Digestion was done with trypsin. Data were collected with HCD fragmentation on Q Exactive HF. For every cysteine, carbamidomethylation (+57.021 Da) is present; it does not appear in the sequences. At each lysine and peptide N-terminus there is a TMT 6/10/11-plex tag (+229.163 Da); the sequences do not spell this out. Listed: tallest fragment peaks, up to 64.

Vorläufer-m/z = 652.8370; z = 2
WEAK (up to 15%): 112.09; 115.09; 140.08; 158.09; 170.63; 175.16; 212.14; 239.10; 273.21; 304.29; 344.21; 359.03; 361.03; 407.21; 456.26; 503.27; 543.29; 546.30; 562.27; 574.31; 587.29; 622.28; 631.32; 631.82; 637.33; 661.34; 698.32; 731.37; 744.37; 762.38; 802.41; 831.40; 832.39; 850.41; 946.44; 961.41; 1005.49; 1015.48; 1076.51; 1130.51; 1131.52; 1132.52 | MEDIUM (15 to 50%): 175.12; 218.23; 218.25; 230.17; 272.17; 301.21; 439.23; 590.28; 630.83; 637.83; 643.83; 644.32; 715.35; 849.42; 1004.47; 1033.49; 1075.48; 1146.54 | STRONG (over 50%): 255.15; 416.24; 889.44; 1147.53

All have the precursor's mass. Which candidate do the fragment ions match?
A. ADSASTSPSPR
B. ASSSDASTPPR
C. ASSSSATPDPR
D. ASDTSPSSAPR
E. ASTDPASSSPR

Choice A, ADSASTSPSPR. Count of matched b and y ions: 16 for A, 5 for B, 5 for C, 7 for D and 5 for E.

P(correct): 99%
Labelled peaks:
112.09	imm. R-NH3
158.09	y1-NH3
175.12	y1
230.17	tag ion
255.15	y2-NH3
272.17	y2
273.21	a1
301.21	b1
416.24	b2
439.23	y4-NH3
456.26	y4
503.27	b3
543.29	y5
574.31	b4
643.83	prec-H2O 2+
644.32	prec-NH3 2+
661.34	b5
731.37	y7
744.37	b6-H2O
762.38	b6
802.41	y8
831.40	b7-H2O
849.42	b7
889.44	y9
1004.47	y10
1015.48	b9-H2O
1033.49	b9